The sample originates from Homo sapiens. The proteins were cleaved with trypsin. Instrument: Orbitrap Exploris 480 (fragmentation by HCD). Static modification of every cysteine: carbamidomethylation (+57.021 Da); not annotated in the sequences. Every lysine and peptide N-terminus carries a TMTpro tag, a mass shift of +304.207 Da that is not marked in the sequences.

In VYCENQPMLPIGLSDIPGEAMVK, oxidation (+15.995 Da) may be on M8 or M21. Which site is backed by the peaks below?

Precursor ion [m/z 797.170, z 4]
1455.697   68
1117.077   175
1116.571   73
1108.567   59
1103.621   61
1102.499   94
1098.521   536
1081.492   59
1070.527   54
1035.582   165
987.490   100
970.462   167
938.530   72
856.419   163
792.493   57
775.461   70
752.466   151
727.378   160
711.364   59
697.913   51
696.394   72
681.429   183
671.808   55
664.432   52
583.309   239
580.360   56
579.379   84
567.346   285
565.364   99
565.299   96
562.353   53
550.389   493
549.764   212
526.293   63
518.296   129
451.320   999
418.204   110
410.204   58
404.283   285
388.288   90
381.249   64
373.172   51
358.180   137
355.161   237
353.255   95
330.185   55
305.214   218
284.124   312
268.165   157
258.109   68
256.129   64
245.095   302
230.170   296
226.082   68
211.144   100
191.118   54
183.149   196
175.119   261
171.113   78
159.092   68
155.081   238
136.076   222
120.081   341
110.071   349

Localization to M8 is in line with y7^2+ at 518.296, y3 at 681.429 and y4 at 752.466; localization to M21 is not. With the modification at M8, the peptide reads VYCENQPM(ox)LPIGLSDIPGEAMVK.

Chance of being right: 99%
Identified fragments: {"imm. Y": 136.076, "int(PG)": 155.081, "int(IG)": 171.113, "int(LP-CO)": 183.149, "int(LP)": 211.144, "int(PM(ox))": 245.095, "int(GEA)": 258.109, "int(PIG)": 268.165, "int(PGE)": 284.124, "whole tag": 305.214, "int(PGEA)": 355.161, "int(PM(ox)L)": 358.180, "int(GLSD)": 373.172, "int(LPIG)": 381.249, "b1": 404.283, "y1": 451.320, "y7^2+": 518.296, "y2": 550.389, "b2": 567.346, "int(PIGLSD)": 583.309, "y3": 681.429, "b3": 727.378, "y4": 752.466, "b4": 856.419, "y6": 938.530, "b5": 970.462, "y7": 1035.582, "a6": 1070.527, "b6-NH3": 1081.492, "b6": 1098.521, "b9": 1455.697}